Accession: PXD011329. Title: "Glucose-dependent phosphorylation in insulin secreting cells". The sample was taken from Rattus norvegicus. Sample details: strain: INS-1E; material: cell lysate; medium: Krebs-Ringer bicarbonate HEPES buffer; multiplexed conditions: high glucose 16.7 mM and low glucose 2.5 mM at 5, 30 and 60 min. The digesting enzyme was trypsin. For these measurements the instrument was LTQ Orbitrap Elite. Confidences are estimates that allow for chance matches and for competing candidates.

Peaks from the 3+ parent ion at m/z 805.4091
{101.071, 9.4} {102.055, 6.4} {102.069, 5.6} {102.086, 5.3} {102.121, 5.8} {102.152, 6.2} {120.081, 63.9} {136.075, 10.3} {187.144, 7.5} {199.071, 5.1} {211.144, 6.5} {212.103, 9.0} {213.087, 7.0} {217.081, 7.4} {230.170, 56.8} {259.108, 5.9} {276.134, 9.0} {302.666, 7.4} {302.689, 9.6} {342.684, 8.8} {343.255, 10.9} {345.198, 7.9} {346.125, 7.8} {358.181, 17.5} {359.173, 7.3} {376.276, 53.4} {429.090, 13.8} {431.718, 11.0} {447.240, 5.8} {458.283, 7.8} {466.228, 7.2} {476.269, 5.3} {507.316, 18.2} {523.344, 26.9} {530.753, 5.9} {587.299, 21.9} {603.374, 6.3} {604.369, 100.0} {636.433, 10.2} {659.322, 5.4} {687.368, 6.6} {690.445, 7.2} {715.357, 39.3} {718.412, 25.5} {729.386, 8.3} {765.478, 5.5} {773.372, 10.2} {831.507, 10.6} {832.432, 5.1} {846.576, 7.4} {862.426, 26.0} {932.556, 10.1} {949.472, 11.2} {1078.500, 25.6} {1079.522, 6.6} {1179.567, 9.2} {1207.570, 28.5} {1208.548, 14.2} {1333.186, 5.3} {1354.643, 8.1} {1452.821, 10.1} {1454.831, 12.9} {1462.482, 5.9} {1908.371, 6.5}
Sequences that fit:
  [+229.1629]-DGGQQFSEEFQTLNPMK[+229.1629], probability 0.99
PTMs: a TMT 6/10/11-plex tag on the N-terminus and a TMT 6/10/11-plex tag on K17
Formula: C100[13C]8H166N24[15N]2O34S
Calculated monoisotopic mass: 2413.1990 Da
Mass error: +2.7 ppm
Share of listed intensity explained: 55%
Backbone bonds with an ion: 9 of 16
Taxon: Rattus norvegicus
Precursor neutral mass: 2413.205 Da
Order taken from the database: G2-Q4, S7-E8, E9-L13
Annotation: y3 604.369; imm(F) 120.081; whole tag 230.170; y1 376.276; b5 715.357; b6 862.426; b8 1078.500; y4 718.412; b4 587.299; y2 507.316; y3 2+ 302.689; imm(Q) 101.071; QF internal 276.134; NP internal 212.103; b1 345.198; SEE internal 346.125; SE internal 217.081; imm(E) 102.055; SE-H2O internal 199.071